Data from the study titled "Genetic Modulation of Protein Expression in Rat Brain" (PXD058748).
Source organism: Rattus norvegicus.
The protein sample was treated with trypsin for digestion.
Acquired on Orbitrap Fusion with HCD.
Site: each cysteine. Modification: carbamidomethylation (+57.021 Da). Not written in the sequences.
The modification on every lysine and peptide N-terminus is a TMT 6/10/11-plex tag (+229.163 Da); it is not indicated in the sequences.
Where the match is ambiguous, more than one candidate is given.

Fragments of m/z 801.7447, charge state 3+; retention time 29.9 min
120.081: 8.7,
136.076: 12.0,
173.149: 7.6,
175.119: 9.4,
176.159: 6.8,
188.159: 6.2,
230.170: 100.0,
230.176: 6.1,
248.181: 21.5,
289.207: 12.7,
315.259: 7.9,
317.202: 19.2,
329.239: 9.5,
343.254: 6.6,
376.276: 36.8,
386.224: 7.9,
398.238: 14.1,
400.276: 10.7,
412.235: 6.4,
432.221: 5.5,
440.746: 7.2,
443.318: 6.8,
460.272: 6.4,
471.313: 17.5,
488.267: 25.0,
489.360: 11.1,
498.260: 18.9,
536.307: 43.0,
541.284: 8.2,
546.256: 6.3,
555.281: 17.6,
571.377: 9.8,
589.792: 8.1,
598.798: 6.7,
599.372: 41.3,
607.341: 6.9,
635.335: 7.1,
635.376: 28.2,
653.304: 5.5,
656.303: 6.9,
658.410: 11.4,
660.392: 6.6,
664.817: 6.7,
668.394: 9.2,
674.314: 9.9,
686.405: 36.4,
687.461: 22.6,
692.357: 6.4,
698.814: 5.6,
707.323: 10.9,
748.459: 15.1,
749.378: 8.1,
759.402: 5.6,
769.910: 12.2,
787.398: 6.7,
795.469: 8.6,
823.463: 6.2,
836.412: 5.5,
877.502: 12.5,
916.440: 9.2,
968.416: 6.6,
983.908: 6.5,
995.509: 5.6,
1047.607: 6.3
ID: IGAQSHGDNSCGIEIVCK
Conf.: 99%
Calculated monoisotopic mass: 2402.2088 Da; Matched intensity: 59%; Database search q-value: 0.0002; Protein: phosphatidylinositol-3,5-bisphosphate 3-phosphatase (Mtmr1, A0A8I5Y1D5); Taxon: Rattus norvegicus; Neutral mass: 2402.212 Da; Order not shown by the fragments: none
Annotation: 230.170 (tag ion), 315.259 (a1+), 343.254 (b1+), 376.276 (y1+), 400.276 (b2+), 412.235 (b6++), 440.746 (b7++), 443.318 (a3+), 471.313 (b3+), 498.260 (b8++), 536.307 (y2+), 555.281 (b9++), 571.377 (a4+), 589.792 (b10-H2O++), 598.798 (b10++), 599.372 (b4+), 635.376 (y3+), 658.410 (a5+), 668.394 (b5-H2O+), 686.405 (b5+), 698.814 (b12-NH3++), 707.323 (b12++), 748.459 (y4+), 795.469 (a6+), 823.463 (b6+), 877.502 (y5+), 995.509 (b8+), 1047.607 (y7+)